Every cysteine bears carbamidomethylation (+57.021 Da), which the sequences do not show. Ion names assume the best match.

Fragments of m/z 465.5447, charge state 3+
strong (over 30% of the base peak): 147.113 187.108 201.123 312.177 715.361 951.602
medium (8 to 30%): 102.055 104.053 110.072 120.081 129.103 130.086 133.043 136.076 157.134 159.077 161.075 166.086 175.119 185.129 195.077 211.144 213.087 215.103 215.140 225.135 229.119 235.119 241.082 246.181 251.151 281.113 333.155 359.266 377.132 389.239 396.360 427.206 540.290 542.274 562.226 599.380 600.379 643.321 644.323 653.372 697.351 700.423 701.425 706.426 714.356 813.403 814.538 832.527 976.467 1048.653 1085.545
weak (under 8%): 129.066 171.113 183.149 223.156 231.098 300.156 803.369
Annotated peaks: 175.119 (y1 +R), 312.177 (y2 +H), 427.206 (y3 +D), 540.290 (y4 +L), 653.372 (y5 +L), 813.403 (y6 +C), 976.467 (y7 +Y), 159.077 (b2 +TG), 102.055 (immonium E), 104.053 (immonium M), 110.072 (immonium H), 133.043 (immonium C(cam)), 136.076 (immonium Y)
Candidates:
* TGMEYCLLDHR: 99%
Molecular formula: C58H91N17O19S2
Monoisotopic mass: 1393.6119 Da
Error: +0.3 ppm
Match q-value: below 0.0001
From protein: DUF1926 domain-containing protein (FUT82_15495, A0A0B7GZ55)
Position in protein: 150-160
Neutral mass: 1393.612 Da

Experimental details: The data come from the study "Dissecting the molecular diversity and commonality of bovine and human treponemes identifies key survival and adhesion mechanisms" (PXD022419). The sample: organism: Treponema phagedenis; material: cell pellet. The protein sample was treated with trypsin for digestion. The measurements were made on Q Exactive.